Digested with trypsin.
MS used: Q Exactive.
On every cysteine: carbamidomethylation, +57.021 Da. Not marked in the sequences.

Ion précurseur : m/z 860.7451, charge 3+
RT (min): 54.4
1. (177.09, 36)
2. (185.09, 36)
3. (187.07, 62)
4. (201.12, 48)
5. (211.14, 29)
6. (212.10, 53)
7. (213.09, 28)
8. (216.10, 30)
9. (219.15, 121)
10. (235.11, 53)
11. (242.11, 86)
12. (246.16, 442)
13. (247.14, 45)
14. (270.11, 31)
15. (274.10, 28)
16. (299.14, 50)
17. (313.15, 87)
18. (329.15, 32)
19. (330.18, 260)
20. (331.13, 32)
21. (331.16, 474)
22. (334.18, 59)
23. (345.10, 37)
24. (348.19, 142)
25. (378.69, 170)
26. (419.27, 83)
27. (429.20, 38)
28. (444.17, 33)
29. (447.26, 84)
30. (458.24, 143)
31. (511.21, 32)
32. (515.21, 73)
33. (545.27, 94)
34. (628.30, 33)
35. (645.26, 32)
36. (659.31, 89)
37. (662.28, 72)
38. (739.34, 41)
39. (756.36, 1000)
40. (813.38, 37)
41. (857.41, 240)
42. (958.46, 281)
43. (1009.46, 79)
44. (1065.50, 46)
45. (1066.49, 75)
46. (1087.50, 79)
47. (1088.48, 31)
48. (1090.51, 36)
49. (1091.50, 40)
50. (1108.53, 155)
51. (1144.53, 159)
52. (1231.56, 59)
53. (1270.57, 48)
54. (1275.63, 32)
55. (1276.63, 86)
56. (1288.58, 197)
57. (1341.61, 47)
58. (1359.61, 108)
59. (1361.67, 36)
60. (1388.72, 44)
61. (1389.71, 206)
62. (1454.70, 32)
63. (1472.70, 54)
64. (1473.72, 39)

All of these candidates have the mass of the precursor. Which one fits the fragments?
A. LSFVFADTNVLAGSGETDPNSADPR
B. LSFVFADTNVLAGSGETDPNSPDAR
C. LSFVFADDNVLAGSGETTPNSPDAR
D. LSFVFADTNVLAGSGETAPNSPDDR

LSFVFADDNVLAGSGETTPNSPDAR, listed as C. Per candidate, the matched b and y ions number 8 for A, 9 for B, 19 for C and 3 for D.

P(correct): 0.99
Peak assignments:
185.09,SP internal
187.07,AD internal
201.12,b(2)
212.10,PN internal
213.09,PD internal
216.10,AGS internal
235.11,SF internal
246.16,y(2)
274.10,SGE internal
299.14,PNS internal
313.15,TPN internal
329.15,DNV internal
330.18,b(3)-H2O
331.13,GSGE internal
334.18,SFV internal
345.10,DDN internal
348.19,b(3)
378.69,y(7)^2
419.27,a(4)
444.17,DDNV internal
447.26,b(4)
458.24,y(4)
511.21,PNSPD internal
545.27,y(5)
659.31,y(6)
739.34,y(7)-NH3
756.36,y(7)
857.41,y(8)
958.46,y(9)
1009.46,b(9)
1087.50,y(10)
1090.51,b(10)-H2O
1091.50,b(10)-NH3
1108.53,b(10)
1144.53,y(11)
1231.56,y(12)
1270.57,y(13)-H2O
1275.63,b(12)-NH3
1288.58,y(13)
1341.61,y(14)-H2O
1359.61,y(14)
1472.70,y(15)